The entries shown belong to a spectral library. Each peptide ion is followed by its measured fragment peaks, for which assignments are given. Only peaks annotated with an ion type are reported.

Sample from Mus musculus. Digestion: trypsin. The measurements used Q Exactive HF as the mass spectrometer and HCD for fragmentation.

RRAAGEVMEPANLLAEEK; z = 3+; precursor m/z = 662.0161
102.055 20 (imm. E)
104.053 11 (imm. M)
129.102 55 (y1-H2O)
130.086 35 (y1-NH3)
147.113 71 (y1)
258.145 43 (y2-H2O)
276.156 38 (y2)
321.177 34 (b6²⁺)
370.713 9 (b7²⁺)
387.188 19 (y3-H2O)
405.197 12 (y3)
436.233 27 (b8²⁺)
476.236 28 (y4)
492.772 22 (y9²⁺)
500.754 97 (b9²⁺)
549.281 10 (b10²⁺)
584.799 12 (b11²⁺)
589.320 12 (y5)
641.821 85 (b12²⁺)
656.012 32 (p-H2O³⁺)
698.363 73 (b13²⁺)
723.391 13 (b7-NH3)
754.904 59 (b14²⁺)
790.424 52 (b15²⁺)
854.945 100 (b16²⁺)
919.467 51 (b17²⁺)
983.479 11 (b9-NH3)
984.539 49 (y9)
1000.498 16 (b9)
1113.578 11 (y10)
How sure: 99%